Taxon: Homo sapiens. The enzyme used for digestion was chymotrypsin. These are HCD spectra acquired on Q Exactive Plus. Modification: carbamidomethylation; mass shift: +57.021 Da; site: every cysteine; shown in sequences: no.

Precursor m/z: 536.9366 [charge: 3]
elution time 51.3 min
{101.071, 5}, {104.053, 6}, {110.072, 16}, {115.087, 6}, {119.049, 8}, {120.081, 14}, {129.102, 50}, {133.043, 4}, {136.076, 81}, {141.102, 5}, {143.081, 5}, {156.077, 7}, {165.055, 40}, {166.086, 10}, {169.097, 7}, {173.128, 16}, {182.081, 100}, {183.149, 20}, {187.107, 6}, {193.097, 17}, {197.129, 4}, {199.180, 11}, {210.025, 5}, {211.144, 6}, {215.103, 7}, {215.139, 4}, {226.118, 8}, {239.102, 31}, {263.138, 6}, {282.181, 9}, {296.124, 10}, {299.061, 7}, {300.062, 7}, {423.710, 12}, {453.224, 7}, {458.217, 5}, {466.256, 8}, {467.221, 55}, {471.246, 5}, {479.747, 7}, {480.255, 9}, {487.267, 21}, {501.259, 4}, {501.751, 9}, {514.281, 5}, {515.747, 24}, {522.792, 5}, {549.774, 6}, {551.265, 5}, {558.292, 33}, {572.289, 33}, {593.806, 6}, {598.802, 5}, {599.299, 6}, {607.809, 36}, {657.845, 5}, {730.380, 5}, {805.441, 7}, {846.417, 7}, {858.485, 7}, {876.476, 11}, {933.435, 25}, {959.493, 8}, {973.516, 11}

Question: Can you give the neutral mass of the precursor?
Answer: Taking the proton mass 1.00728 off the m/z and then multiplying by 3 gives 1607.788 Da.

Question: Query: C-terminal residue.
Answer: Tyrosine [Y].

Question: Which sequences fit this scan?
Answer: LTGMHHQQPIAVGGY 99%

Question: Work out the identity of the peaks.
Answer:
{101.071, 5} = Imm-Q, {104.053, 6} = Imm-M, {110.072, 16} = Imm-H, {115.087, 6} = ?, {119.049, 8} = ?, {120.081, 14} = ?, {129.102, 50} = ?, {133.043, 4} = ?, {136.076, 81} = Imm-Y, {141.102, 5} = ?, {143.081, 5} = ?, {156.077, 7} = ?, {165.055, 40} = ?, {166.086, 10} = ?, {169.097, 7} = ?, {173.128, 16} = ?, {182.081, 100} = y(1), {183.149, 20} = int PI-28, {187.107, 6} = ?, {193.097, 17} = ?, {197.129, 4} = b(2)-18, {199.180, 11} = ?, {210.025, 5} = ?, {211.144, 6} = int PI, {215.103, 7} = ?, {215.139, 4} = b(2), {226.118, 8} = int QP, {239.102, 31} = y(2), {263.138, 6} = ?, {282.181, 9} = int PIA, {296.124, 10} = y(3), {299.061, 7} = ?, {300.062, 7} = ?, {423.710, 12} = ?, {453.224, 7} = ?, {458.217, 5} = b(8)-18^2, {466.256, 8} = ?, {467.221, 55} = b(8)^2, {471.246, 5} = ?, {479.747, 7} = ?, {480.255, 9} = ?, {487.267, 21} = ?, {501.259, 4} = ?, {501.751, 9} = ?, {514.281, 5} = ?, {515.747, 24} = b(9)^2, {522.792, 5} = ?, {549.774, 6} = ?, {551.265, 5} = ?, {558.292, 33} = ?, {572.289, 33} = b(10)^2, {593.806, 6} = ?, {598.802, 5} = b(11)-18^2, {599.299, 6} = b(11)-17^2, {607.809, 36} = b(11)^2, {657.845, 5} = ?, {730.380, 5} = ?, {805.441, 7} = ?, {846.417, 7} = ?, {858.485, 7} = ?, {876.476, 11} = ?, {933.435, 25} = b(8), {959.493, 8} = ?, {973.516, 11} = ?

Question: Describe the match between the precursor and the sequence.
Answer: Referenced to the computed m/z of 536.9366, the error is +0.1 ppm.

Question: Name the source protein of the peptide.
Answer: [Pyruvate dehydrogenase [acetyl-transferring]]-phosphatase 1, mitochondrial (PDP1, Q9P0J1), residues 437 to 451.

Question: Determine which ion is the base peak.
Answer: m/z 182.081 is labelled y(1), which refers to the last residue (Y), charge 1+.